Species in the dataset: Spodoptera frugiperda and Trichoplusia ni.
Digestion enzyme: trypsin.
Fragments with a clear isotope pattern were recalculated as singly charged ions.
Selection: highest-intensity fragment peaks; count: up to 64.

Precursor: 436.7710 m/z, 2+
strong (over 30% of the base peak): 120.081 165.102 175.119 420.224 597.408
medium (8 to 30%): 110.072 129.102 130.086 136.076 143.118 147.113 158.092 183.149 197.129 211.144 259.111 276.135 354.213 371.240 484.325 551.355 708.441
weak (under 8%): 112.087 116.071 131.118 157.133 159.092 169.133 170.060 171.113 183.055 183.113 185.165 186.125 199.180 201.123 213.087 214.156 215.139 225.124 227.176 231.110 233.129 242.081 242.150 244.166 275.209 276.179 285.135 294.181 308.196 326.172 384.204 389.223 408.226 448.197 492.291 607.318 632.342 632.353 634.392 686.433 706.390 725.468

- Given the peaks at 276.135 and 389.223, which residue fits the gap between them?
  Peak-to-peak difference 113.088; matches leucine or isoleucine (L/I), residue mass 113.084.

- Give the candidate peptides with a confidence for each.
  FQLLPVR [0.95]

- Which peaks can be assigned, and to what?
  175.119 → y1
371.240 → y3
484.325 → y4
597.408 → y5
725.468 → y6
276.135 → b2
389.223 → b3
158.092 → y1-17
354.213 → y3-17
708.441 → y6-17
259.111 → b2-17
169.133 → int. PV-28
183.149 → int. LP-28
197.129 → int. PV
199.180 → int. LL-28
211.144 → int. LP
214.156 → int. QL-28
227.176 → int. LL
242.150 → int. QL
112.087 → R-17 immonium
120.081 → F immonium

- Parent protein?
  SFRICE_002820 (SFRICE_002820, A0A2H1V649, Spodoptera frugiperda), residues 196 to 202; number of other genes with the same peptide: 1.

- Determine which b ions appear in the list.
  b2 and b3.

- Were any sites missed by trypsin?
  No.

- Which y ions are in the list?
  y1, y3, y4, y5 and y6.